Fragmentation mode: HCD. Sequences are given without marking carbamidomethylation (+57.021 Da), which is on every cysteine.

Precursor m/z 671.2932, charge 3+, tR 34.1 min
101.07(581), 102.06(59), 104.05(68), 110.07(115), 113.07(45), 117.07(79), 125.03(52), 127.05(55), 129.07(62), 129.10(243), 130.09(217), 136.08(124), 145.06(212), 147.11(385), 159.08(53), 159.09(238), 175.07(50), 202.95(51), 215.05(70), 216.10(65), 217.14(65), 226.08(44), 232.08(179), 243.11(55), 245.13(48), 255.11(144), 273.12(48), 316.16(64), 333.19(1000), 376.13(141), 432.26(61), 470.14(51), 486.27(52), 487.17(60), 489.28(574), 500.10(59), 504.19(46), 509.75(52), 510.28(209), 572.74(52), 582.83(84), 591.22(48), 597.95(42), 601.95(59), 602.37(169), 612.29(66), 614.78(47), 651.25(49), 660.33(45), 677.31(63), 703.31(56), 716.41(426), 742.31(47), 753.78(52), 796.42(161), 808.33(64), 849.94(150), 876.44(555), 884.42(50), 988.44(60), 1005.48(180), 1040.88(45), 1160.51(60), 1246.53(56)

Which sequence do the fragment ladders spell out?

Taking the precursor at m/z 671.2932 with its charge of 3+, we get a neutral mass of 2010.858 Da.

Reading from the C-terminal end, the y series starts at water plus a proton (19.018):
y1 147.11: +128.09 = K
y2 333.19: +186.08 = W
y3 432.26: +99.07 = V
y4 489.28: +57.02 = G
y5 602.37: +113.09 = L/I
y6 716.41: +114.04 = N
y7 876.44: +160.03 = C(+57.02)
y8 1005.48: +129.04 = E
Remaining mass between the last y ion and MH+: 1006.39 = residues not identified by this step

b ions read from the N-terminal end; the starting point is a proton (1.007):
b2 216.10: +215.09 = tentatively N + T, or Q + S, order unknown
b3 376.13: +160.03 = C(+57.02)
b4 504.19: +128.06 = Q
b5 591.22: +87.03 = S

Joining the ladders at b 591.22 and y 1005.48: 416.17 = residues not identified by this step

Combined: [gap 215.09]CQS[gap 416.17]ECNLGVWK. These steps give only the mass of each gap. L stands for leucine or isoleucine, which have the same mass.

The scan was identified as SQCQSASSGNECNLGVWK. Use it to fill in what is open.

SQ accounts for the 215.09 gap (calc. 215.091).
ASSGN accounts for the 416.17 gap (calc. 416.166).
The peptide's calculated mass is 2010.852 Da.

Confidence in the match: 99%
Labelled peaks:
101.07 Imm-Q
102.06 Imm-E
117.07 SG-CO internal
127.05 SG-H2O internal
129.10 y1-H2O+
130.09 y1-NH3+
145.06 SG internal
147.11 y1+
159.08 SA internal
159.09 Imm-W
175.07 SS internal
216.10 b2+
316.16 y2-NH3+
333.19 y2+
376.13 b3+
432.26 y3+
487.17 b4-NH3+
489.28 y4+
504.19 b4+
591.22 b5+
602.37 y5+
716.41 y6+
876.44 y7+
1005.48 y8+